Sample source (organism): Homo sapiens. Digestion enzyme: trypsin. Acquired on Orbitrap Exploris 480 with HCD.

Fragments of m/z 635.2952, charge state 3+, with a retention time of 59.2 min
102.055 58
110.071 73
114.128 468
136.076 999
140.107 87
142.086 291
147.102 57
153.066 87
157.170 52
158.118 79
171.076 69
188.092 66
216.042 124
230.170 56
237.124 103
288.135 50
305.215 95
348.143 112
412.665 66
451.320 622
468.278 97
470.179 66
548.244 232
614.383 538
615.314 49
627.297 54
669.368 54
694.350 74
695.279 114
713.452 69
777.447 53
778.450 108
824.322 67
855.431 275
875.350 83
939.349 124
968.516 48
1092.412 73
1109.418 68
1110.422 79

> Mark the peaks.
- 102.055: E immonium
- 136.076: Y immonium
- 216.042: Y(ph) immonium
- 305.215: cleaved tag
- 451.320: y_1
- 548.244: b_1
- 614.383: y_2
- 695.279: b_2
- 777.447: y_3
- 824.322: b_3
- 875.350: b_4-CH4SO
- 939.349: b_4
- 1109.418: b_6-H2O
- 1110.422: b_6-H2O iso1

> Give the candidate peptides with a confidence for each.
[TMTpro]-Y[Phospho]M[Oxidation]EDSTYYK[TMTpro], 99%

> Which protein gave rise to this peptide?
Focal adhesion kinase 1 (PTK2, Q05397), residues 570 to 578.

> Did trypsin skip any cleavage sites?
There are none.

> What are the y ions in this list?
y1, y2 and y3.

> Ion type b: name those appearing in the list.
b1, b2, b3 and b4.